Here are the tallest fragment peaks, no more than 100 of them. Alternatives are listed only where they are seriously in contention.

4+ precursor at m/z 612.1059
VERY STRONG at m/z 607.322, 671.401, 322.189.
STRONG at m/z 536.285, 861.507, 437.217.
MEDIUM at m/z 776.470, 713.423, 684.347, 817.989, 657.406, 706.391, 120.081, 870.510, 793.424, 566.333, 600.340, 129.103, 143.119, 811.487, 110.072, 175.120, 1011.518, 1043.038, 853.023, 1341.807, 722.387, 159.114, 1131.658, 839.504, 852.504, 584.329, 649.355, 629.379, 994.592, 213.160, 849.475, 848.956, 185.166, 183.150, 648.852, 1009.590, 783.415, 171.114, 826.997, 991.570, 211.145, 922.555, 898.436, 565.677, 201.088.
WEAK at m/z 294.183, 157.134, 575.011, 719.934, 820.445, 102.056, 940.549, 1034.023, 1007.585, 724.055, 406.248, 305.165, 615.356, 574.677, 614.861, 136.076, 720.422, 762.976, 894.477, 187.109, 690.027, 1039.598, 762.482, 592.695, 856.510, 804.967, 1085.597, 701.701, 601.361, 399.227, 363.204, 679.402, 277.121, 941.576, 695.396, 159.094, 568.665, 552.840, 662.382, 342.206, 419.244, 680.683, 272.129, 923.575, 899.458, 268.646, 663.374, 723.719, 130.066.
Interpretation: KTQELIPLAHPIPLTSVAVDFR
Est. probability: 99%
PTMs: none; Chemical formula: C113H185N29O31; Theoretical neutral mass: 2444.3791 Da; Share of listed intensity explained: 64%; Bond coverage: 15 of 21; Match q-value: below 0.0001; Protein match: Cyclic pyranopterin monophosphate synthase (moaC, A0A1M6ACD7); Position in protein: 73-94
Peaks accounted for:
  175.12 y1
  322.19 y2
  437.22 y3
  536.29 y4
  268.65 y4(2+)
  607.32 y5
  706.39 y6
  793.42 y7
  894.48 y8
  600.34 b5
  713.42 b6
  994.59 b9
  1131.66 b10
  566.33 b10(2+)
  614.86 b11(2+)
  1341.81 b12
  671.40 b12(2+)
  719.93 b13(2+)
  776.47 b14(2+)
  827.00 b15(2+)
  870.51 b16(2+)
  305.17 y2-NH3
  817.99 b15-H2O(2+)
  861.51 b16-H2O(2+)
  143.12 VA-CO internal
  159.11 SV-CO internal
  171.11 VA internal
  183.15 IP-CO internal
  187.11 SV internal
  211.15 IP internal
  399.23 PLTS internal
  419.24 PLAH internal
  629.38 PLAHPI internal
  102.06 Imm-E
  110.07 Imm-H
  120.08 Imm-F

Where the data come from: Organism: Desulfofundulus sp. TPOSR. Experimental condition: strain: TPOSR (DSM 110707); genome: GCF_011393055.1; material: cells; treatment: lactate (20 mM) as electron donor; time: mid-exponential phase. Proteolytic enzyme: trypsin. Fragmentation was carried out by HCD, with Orbitrap Exploris 480 as the instrument.